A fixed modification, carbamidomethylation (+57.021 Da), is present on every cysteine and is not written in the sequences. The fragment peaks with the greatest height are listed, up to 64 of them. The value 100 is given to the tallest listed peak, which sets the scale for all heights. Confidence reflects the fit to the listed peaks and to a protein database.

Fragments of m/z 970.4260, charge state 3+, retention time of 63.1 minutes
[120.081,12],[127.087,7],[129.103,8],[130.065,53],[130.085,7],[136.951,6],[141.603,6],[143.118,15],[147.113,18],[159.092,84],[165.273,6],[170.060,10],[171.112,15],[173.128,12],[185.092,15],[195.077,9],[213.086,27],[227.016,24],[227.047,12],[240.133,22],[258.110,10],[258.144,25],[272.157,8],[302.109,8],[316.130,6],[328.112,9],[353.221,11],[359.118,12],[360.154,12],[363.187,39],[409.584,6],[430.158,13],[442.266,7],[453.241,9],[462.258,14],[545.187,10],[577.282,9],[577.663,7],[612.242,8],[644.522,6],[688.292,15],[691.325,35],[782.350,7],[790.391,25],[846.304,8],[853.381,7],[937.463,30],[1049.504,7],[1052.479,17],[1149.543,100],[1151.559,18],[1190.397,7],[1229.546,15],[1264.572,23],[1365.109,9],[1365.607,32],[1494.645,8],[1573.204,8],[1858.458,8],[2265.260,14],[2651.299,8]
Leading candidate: AVSIAQDDAGADDWETDPDFVNDVSEK - secure, 99%
Molecular formula: C123H181N31O51; Cleavages seen: 16 of 26; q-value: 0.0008; Precursor neutral mass: 2908.256 Da; Termini: one end was not made by the enzyme; Residues whose order the peaks leave open: A1-V2, I4-A5, Q6-D13, S25-E26
Fragment ions: 120.081 Imm-F | 129.103 y1-H2O | 130.085 y1-NH3 | 143.118 a2 | 147.113 y1 | 159.092 Imm-W | 171.112 b2 | 185.092 int. DP-CO | 213.086 int. DP | 240.133 b3-H2O | 258.144 b3 | 316.130 int. WE | 328.112 int. DPD | 353.221 b4-H2O | 359.118 int. QDD | 360.154 int. PDF | 363.187 y3 | 430.158 int. AQDD | 442.266 b5 | 462.258 y4 | 577.282 y5 | 688.292 int. PDFVND | 691.325 y6 | 790.391 y7 | 937.463 y8 | 1052.479 y9 | 1149.543 y10 | 1229.546 b13 | 1264.572 y11 | 1365.607 y12 | 1494.645 y13

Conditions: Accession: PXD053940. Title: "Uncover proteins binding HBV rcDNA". The sample was sourced from Homo sapiens. Recorded for this sample: strain: HepG2-NTCP-K7; material: cell extract; time: 5 min; extract: streptavidin bead pull-down, urea elution. Proteolytic enzyme: trypsin. Acquisition details: instrument Orbitrap Exploris 480, fragmentation HCD.